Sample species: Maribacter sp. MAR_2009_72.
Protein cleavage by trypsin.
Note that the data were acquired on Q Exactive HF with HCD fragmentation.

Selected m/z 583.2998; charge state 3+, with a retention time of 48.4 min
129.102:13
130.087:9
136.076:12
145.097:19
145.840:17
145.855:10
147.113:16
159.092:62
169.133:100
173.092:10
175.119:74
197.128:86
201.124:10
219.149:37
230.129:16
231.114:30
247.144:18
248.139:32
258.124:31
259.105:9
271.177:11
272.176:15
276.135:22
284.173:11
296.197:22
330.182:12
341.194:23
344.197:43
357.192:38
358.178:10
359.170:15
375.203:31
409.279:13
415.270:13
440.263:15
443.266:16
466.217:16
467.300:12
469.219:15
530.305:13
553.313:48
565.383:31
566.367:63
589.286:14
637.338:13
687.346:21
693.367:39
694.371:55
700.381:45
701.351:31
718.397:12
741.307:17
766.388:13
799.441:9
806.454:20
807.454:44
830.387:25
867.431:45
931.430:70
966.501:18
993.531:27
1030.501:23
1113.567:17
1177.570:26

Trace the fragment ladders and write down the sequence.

A precursor at m/z 583.2998 with charge 3+ means a neutral mass of 1746.878 Da.

y series, read from the C-terminus, starting from water plus a proton (19.018):
y1 147.113: +128.095 = K
y2 284.173: +137.060 = H
y3 341.194: +57.021 = G
y4 440.263: +99.069 = V
y6 701.351: +261.088 = possibly M(+15.99) + N
y7 830.387: +129.036 = E
y8 931.430: +101.043 = T
y9 1030.501: +99.071 = V
y10 1177.570: +147.069 = F
Last y ion to MH+: 570.31 = residues not identified by this step

b series | from N-terminus | start H+ (1.007):
b2 276.135: +275.128 = possibly F + Q, or K + M(+15.99)
b3 375.203: +99.068 = V
b? 718.397: +343.194 = residues not identified by this step

Given the precursor mass, the b ion at 375.203 and the y ion at 1177.570 break bonds that are 196.12 apart: possibly P + V

These singly charged ions give only part of the sequence: <gap 275.128>V<gap 196.12>FVTE<gap 261.088>VGHK.

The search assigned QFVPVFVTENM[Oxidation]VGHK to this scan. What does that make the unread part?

275.128: QF, 275.127 by calculation
196.12: PV, 196.121 by calculation
261.088: NM[Oxidation], 261.078 by calculation
Total: 1746.876 Da calculated, 1746.878 Da from the precursor.

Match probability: 99%
Interpreted peaks:
  129.102 y1-H2O
  130.087 y1-NH3
  147.113 y1
  248.139 a2
  258.124 b2-H2O
  259.105 b2-NH3
  276.135 b2
  284.173 y2
  296.197 VPV internal
  341.194 y3
  344.197 FVP internal
  357.192 b3-H2O
  358.178 b3-NH3
  375.203 b3
  440.263 y4
  443.266 FVPV internal
  466.217 y8++
  553.313 b5-H2O
  589.286 y10++
  687.346 y12++
  700.381 b6-H2O
  701.351 y6
  718.397 b6
  766.388 y7-CH4SO
  799.441 b7-H2O
  830.387 y7
  867.431 y8-CH4SO
  931.430 y8
  966.501 y9-CH4SO
  1030.501 y9
  1113.567 y10-CH4SO
  1177.570 y10
Probably mixed in: TAWLYQNIR (2+), giving b2 173.092, y1 175.119, b3 359.170, y4 530.305, y5 693.367, y6 806.454